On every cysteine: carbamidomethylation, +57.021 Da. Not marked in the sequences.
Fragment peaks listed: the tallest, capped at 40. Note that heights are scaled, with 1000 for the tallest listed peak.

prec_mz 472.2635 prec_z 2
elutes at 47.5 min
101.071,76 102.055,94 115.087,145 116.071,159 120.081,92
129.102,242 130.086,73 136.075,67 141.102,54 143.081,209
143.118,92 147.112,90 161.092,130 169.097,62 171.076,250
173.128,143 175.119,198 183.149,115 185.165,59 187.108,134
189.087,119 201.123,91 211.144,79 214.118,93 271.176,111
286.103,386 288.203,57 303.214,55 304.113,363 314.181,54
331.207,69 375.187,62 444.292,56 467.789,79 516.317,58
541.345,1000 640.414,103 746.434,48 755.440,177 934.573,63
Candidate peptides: {"STDVPIVGR": 0.99}
Chemical formula: C40H70N12O14 | Calculated monoisotopic mass: 942.5134 Da | Precursor error: -1.1 ppm | Backbone bonds with an ion: 6 of 8 | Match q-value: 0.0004 | Observed mass: 942.512 Da
Fragment ions:
175.119	y1
331.207	y3
444.292	y4
541.345	y5
271.176	y5^2
640.414	y6
755.440	y7
189.087	b2
304.113	b3
314.181	y3-17
171.076	b2-18
286.103	b3-18
161.092	a2
183.149	internal PI-28
211.144	internal PI

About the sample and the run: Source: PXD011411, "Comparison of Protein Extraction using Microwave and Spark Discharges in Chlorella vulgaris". Species sampled: Chlorella vulgaris. Sample conditions: material: whole cells; treatment: spark discharge; extract: pellet; time: directly processed. The digestion used trypsin. Instrument used: Q Exactive. Fragmentation used: HCD.